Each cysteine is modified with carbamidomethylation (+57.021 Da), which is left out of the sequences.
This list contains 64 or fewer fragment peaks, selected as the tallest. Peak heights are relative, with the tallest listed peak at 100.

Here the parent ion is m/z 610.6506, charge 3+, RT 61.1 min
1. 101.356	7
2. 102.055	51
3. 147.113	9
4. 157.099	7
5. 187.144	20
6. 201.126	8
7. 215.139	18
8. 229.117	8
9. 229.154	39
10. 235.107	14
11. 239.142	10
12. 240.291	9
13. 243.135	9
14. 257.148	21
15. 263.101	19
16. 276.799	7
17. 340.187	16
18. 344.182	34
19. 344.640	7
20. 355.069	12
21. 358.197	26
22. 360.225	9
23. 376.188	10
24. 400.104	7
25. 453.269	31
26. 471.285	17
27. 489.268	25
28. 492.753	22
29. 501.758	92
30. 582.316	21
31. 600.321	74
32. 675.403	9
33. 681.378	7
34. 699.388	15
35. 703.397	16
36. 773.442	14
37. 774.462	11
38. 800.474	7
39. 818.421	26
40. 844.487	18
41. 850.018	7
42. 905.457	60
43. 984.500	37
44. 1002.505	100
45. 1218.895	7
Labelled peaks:
| m/z | ion |
|---|---|
| 147.113 | y1 +K |
| 360.225 | y3 +NV |
| 489.268 | y4 +E |
| 703.397 | y6 +TI |
| 818.421 | y7 +D |
| 905.457 | y8 +S |
| 1002.505 | y9 +P |
| 501.758 | y9++ |
| 257.148 | b2 +[Acetyl]-TI |
| 358.197 | b3 +T |
| 471.285 | b4 +L |
| 600.321 | b5 +E |
| 699.388 | b6 +V |
| 984.500 | y9-H2O |
| 492.753 | y9-H2O++ |
| 239.142 | b2-H2O |
| 340.187 | b3-H2O |
| 453.269 | b4-H2O |
| 582.316 | b5-H2O |
| 681.378 | b6-H2O |
| 229.154 | a2 |
| 187.144 | int(IT-CO) |
| 215.139 | int(IT) |
| 229.117 | int(EV) |
| 243.135 | int(LE) |
| 344.182 | int(TLE) |
| 102.055 | immonium E |
Proposed peptide: [Acetyl]-TITLEVEPSDTIENVK
Reliability: 0.99
Calculated monoisotopic mass: 1828.9306 Da
Error: -0.3 ppm
Share of listed intensity explained: 82%
Backbone bonds with an ion: 12 of 15

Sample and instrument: The sample was sourced from Homo sapiens. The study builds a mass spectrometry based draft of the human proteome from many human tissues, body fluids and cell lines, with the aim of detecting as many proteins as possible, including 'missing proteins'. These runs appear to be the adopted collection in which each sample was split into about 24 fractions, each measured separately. Cleavage enzyme: trypsin. How were the ions fragmented? By HCD.